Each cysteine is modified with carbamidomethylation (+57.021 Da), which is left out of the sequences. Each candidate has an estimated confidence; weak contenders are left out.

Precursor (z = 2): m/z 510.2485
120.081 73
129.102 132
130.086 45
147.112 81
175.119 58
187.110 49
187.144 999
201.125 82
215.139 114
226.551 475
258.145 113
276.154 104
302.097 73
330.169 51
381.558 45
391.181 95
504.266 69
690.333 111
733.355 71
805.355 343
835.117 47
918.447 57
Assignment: TLDADIDEK
Confidence: 99%
Other contenders: none in contention
Mods: none; Formula: C42H70N10O19; Calculated mass: 1018.4819 Da; Backbone bonds with an ion: 7 of 8; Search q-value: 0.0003
Peak labels:
120.081 73 unassigned
129.102 132 y1-18
130.086 45 y1-17
147.112 81 y1
175.119 58 unassigned
187.110 49 unassigned
187.144 999 a2
201.125 82 unassigned
215.139 114 b2
226.551 475 unassigned
258.145 113 y2-18
276.154 104 y2
302.097 73 internal DAD
330.169 51 b3
381.558 45 unassigned
391.181 95 y3
504.266 69 y4
690.333 111 y6
733.355 71 unassigned
805.355 343 y7
835.117 47 unassigned
918.447 57 y8

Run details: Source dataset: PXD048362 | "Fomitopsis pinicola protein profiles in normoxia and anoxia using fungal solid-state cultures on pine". Source organism: Fomitopsis pinicola. The sample was digested using trypsin. The mass spectrometer was Orbitrap Exploris 480.